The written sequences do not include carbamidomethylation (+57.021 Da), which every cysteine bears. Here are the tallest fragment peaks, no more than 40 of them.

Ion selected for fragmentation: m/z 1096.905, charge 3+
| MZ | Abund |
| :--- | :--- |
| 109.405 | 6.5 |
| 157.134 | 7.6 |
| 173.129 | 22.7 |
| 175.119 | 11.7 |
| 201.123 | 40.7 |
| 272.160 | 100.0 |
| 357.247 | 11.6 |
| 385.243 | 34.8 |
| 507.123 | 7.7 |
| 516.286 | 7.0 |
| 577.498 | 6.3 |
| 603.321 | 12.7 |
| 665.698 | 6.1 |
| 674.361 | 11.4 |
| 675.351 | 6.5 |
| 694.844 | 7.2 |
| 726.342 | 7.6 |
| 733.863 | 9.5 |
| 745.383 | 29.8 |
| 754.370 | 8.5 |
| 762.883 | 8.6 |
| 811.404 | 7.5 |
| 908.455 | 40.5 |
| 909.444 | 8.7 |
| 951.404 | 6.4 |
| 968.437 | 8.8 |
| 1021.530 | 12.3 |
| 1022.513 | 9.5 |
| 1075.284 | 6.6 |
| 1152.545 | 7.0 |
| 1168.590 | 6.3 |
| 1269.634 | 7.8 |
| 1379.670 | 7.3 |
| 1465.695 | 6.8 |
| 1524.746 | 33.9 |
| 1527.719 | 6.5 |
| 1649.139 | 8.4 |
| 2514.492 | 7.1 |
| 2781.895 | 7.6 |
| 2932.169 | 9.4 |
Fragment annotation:
y1 +R	175.119
y5	516.286
y6 +S	603.321
y7 +A	674.361
y8 +A	745.383
y9 +Y	908.455
y10 +L	1021.530
y11 +F	1168.590
y12 +T	1269.634
y15^2+ +PTG	762.883
b2 +TV	201.123
b3 +A	272.160
b4 +I	385.243
y15-NH3^2+	754.370
y16-NH3^2+	811.404
a2	173.129
a4	357.247
Leading candidate: TVAIPSGENQINQIALNPTGTFLYAASGNAVR at M+1
Confidence: 25%
Alternative assignments: TVAIPSGENQIN(deam)QIALNPTGTFLYAASGNAVR, 20%; TVAIPSGEN(deam)QINQIALNPTGTFLYAASGNAVR, 20%; TVAIPSGENQ(deam)INQIALNPTGTFLYAASGNAVR, 10%
Precursor neutral mass: 3287.693 Da (M+1 peak)

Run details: Species: Homo sapiens. Sample details: strain: primary erythroid progenitor (CFU-E) cells; material: whole cell lysate; clinical group: healthy donor; treatment: unstimulated, growth factor deprived; method: label-free LC-MS/MS, Q Exactive. Digestion enzyme: trypsin. For these spectra the fragmentation method was HCD.